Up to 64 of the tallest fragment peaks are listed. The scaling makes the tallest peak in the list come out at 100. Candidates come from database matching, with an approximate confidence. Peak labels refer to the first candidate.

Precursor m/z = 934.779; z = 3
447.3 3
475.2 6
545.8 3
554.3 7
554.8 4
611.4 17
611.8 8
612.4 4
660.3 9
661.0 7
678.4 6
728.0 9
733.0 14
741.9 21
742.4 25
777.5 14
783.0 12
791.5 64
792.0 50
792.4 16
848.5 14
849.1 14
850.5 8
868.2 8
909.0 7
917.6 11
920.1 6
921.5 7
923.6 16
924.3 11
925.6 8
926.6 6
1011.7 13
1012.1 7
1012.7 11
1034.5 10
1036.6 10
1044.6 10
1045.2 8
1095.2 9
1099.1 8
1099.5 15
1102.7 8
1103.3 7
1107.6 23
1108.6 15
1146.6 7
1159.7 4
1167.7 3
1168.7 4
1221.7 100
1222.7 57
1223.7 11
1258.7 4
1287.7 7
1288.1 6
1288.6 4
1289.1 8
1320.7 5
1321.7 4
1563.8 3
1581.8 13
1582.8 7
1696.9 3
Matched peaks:
y9 1011.7
y11 +PL 1221.7
y11(2+) 611.4
y12 +V 1320.7
y12(2+) 661.0
y15(2+) +PDY 848.5
b6 850.5
b7 +W 1036.6
b8 +A 1107.6
b10(2+) +PD 660.3
b11(2+) +Y 741.9
b12 +V 1581.8
b12(2+) 791.5
b11-18(2+) 733.0
b12-18 1563.8
b18-18(2+) 1102.7
b8 13C 1108.6
y11 13C 1222.7
y12 13C 1321.7
b12 13C 1582.8
Possible sequences: {"EYRHTYWAPDYVPLDSDILACFK": "very likely"}
Mods: none | Share of listed intensity explained: 50% | Cleavages seen: 7 of 22 | Precursor neutral mass: 2801.315 Da | Residues whose order the peaks leave open: E1-Y6, P9-D10, P13-L14, D15-K23

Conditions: Taxon: Acidithiobacillus caldus. Sample conditions: material: planktonic cells. Enzyme: trypsin. Tandem mass spectra were obtained on LTQ Orbitrap Elite. The fragment scans are low resolution (about ±0.5 m/z).